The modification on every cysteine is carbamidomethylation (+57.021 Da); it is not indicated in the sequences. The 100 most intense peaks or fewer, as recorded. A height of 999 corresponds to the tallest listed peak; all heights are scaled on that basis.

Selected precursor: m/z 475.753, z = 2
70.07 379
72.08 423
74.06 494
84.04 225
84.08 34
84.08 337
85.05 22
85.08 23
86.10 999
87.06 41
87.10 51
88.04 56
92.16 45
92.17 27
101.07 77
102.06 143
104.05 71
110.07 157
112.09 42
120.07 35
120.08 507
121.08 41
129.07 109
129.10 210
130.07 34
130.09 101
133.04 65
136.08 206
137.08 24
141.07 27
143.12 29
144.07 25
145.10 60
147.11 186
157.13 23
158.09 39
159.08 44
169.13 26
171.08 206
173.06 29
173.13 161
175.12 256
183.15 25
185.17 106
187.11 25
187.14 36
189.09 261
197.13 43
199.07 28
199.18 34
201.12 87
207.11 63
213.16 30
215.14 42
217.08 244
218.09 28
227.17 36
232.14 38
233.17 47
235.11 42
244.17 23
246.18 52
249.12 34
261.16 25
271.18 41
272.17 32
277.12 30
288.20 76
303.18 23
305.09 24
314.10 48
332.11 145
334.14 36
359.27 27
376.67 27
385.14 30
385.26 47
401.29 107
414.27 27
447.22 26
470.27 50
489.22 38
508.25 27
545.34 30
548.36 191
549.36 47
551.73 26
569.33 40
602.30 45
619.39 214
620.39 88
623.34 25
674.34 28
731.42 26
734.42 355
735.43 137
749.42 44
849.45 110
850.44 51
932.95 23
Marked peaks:
ion	m/z
a1	74.06
L/I immonium	86.10
L/I immonium 13C	87.10
D immonium	88.04
R-NH3 immonium	112.09
F immonium	120.08
F immonium 13C	121.08
y1-NH3	158.09
y1	175.12
a2	189.09
b2-H2O	199.07
internal-IL-CO	199.18
b2	217.08
b2 13C	218.09
internal-IL	227.17
internal-FI-CO	233.17
internal-FI	261.16
y2-NH3	271.18
y2	288.20
b3-H2O	314.10
b3	332.11
internal-DAF	334.14
b4-H2O	385.14
y3	401.29
internal-DAFI	447.22
y4	548.36
y4 13C	549.36
y5	619.39
y5 13C	620.39
y6	734.42
y6 13C	735.43
y7	849.45
Best match: TDDAFILR
Assignment confidence: almost certain, 99%
Chemical formula: C42H67N11O14 | Calculated mass: 949.4869 Da | Share of listed intensity explained: 49% | Order not shown by the fragments: none

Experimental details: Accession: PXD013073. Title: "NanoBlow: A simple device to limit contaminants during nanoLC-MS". Sample origin: Mus musculus. The peptides result from digestion with trypsin. MS instrument: Q Exactive | fragmentation: HCD.